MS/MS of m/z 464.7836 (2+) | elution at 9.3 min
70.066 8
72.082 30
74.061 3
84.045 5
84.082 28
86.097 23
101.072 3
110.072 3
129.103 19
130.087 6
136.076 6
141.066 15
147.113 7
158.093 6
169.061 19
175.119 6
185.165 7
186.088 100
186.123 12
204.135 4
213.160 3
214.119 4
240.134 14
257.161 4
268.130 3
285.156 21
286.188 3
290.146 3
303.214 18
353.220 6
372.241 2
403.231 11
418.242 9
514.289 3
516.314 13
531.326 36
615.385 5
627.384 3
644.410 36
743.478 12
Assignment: ANVLLDRK
Chance of being right: 99%
Mods: none | Formula: C40H73N13O12 | Share of listed intensity explained: 79% | Cleavages seen: 6 of 7 | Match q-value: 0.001 | Precursor neutral mass: 927.553 Da | Stretches of unproven order: A1-N2
Annotation:
m/z 147.113: y1
m/z 303.214: y2
m/z 418.242: y3
m/z 531.326: y4
m/z 644.410: y5
m/z 743.478: y6
m/z 372.241: y6++
m/z 186.088: b2
m/z 285.156: b3
m/z 129.103: y1-H2O
m/z 130.087: y1-NH3
m/z 286.188: y2-NH3
m/z 627.384: y5-NH3
m/z 169.061: b2-NH3
m/z 268.130: b3-NH3
m/z 158.093: a2
m/z 257.161: a3
m/z 185.165: int VL-CO
m/z 186.123: int NV-CO
m/z 213.160: int VL
m/z 214.119: int NV
m/z 72.082: Imm-V
m/z 84.082: Imm-K-NH3
m/z 86.097: Imm-L/I

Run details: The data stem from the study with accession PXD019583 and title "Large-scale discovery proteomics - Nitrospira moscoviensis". The sample originates from Nitrospira moscoviensis. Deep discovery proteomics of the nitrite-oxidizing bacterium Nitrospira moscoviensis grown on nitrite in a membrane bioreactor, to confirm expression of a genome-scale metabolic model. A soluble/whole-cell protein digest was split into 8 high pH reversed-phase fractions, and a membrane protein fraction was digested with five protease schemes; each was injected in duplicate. Experimental condition: strain: M-1; genome: NZ_CP011801.1; material: cells; medium: NOB mineral salts medium with nitrite; setting: membrane bioreactor, steady state; extract: membrane protein fraction (DDM solubilised). Enzyme used for proteolysis: trypsin. Acquisition was done on Q Exactive.